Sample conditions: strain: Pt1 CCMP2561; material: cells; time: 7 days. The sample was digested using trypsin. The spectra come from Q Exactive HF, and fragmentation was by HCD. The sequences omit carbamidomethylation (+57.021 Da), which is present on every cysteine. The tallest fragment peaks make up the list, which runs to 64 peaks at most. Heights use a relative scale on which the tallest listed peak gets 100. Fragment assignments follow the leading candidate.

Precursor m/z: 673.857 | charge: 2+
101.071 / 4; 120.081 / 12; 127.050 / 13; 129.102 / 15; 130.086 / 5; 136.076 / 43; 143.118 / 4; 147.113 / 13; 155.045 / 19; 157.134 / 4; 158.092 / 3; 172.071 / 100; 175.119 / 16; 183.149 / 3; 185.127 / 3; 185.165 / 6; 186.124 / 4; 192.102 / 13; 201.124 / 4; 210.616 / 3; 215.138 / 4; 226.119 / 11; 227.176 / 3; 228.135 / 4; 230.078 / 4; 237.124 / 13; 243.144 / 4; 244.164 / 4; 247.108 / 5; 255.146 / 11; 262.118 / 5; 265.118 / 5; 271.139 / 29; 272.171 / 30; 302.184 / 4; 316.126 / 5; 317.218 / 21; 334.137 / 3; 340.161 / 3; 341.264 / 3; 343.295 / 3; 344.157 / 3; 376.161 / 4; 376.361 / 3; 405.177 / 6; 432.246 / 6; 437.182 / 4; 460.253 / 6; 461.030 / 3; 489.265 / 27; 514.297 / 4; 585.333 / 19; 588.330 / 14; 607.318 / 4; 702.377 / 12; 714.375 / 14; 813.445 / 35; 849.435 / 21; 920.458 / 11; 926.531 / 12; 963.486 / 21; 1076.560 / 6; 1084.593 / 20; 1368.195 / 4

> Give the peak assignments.
  147.11 y1+ +K
  317.22 y3+ +GL
  432.25 y4+ +D
  489.27 y5+ +G
  588.33 y6+ +V
  702.38 y7+ +N
  849.44 y8+ +F
  963.49 y9+ +N
  1076.56 y10+ +L
  172.07 b2+ +GN
  271.14 b3+ +V
  129.10 y1-H2O+
  130.09 y1-NH3+
  155.05 b2-NH3+
  243.14 a3+
  228.14 internal LN
  230.08 internal GDG
  262.12 internal NF
  376.16 internal NFN
  120.08 Imm-F

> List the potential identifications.
GNVLNFNVGDGLK (prob. 99%)

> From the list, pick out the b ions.
b2 and b3.

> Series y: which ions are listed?
y1, y3, y4, y5, y6, y7, y8, y9 and y10.

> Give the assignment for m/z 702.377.
The peak at m/z 702.377 is y7+: the last 7 residues (NVGDGLK), charge 1+.